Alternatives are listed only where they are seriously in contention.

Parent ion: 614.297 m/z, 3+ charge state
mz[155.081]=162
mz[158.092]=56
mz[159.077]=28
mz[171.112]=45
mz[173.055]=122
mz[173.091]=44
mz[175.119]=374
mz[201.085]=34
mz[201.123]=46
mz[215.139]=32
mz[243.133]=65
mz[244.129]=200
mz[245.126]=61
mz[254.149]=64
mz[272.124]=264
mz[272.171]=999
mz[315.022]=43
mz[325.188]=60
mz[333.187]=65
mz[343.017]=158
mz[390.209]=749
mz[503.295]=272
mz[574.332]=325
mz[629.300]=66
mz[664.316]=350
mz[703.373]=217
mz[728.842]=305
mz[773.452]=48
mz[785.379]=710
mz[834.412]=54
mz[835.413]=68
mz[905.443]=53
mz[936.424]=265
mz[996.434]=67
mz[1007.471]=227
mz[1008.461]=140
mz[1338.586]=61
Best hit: DGVLEATLDAMEALGASR with a sodium ion in place of a proton (+21.982 Da) (unlocalised)
Reliability: strong
Identified fragments:
175.119: y1
333.187: y3
390.209: y4
503.295: y5
574.332: y6
703.373: y7
834.412: y8
905.443: y9
664.316: y13(2+)
728.842: y14(2+)
785.379: y15(2+)
173.055: b2
272.124: b3
936.424: b9
1007.471: b10
1338.586: b13
158.092: y1-NH3
245.126: y2-NH3
244.129: a3
155.081: internal-AT-H2O
159.077: internal-AS
171.112: internal-LG
173.091: internal-AT
201.085: internal-EA
215.139: internal-TL
243.133: internal-LE

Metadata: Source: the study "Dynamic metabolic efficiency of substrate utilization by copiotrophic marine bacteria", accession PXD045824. Organisms in this study: Alteromonas macleodii and Ruegeria pomeroyi DSS-3. The sample: strain: DSS-3; material: cells; medium: acetate. Proteolytic enzyme: trypsin. Instrument = Orbitrap Fusion.